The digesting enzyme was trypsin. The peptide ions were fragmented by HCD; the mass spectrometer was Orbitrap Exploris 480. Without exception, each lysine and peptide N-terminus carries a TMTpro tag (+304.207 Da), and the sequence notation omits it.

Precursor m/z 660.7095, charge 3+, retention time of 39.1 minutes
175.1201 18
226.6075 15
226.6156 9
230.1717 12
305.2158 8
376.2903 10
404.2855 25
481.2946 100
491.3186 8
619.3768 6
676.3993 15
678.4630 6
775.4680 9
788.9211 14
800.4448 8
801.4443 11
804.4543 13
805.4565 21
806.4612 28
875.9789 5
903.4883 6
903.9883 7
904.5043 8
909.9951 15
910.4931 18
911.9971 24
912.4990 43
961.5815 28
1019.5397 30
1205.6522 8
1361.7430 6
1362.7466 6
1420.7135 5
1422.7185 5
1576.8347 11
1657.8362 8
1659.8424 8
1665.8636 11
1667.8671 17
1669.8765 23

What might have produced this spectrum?
* VSQGVEDGPEAKR: very strong

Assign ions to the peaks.
  175.1201 y1+
  305.2158 cleaved tag
  376.2903 a1+
  404.2855 b1+
  481.2946 y6++
  491.3186 b2+
  619.3768 b3+
  676.3993 b4+
  678.4630 y3+
  775.4680 b5+
  788.9211 y12++
  904.5043 b6+
  961.5815 y6+
  1019.5397 b7+
  1205.6522 y8+
  1361.7430 y10+
  1362.7466 y10+ M+1
  1576.8347 y12+

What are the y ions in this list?
y1, y3, y6, y8, y10 and y12.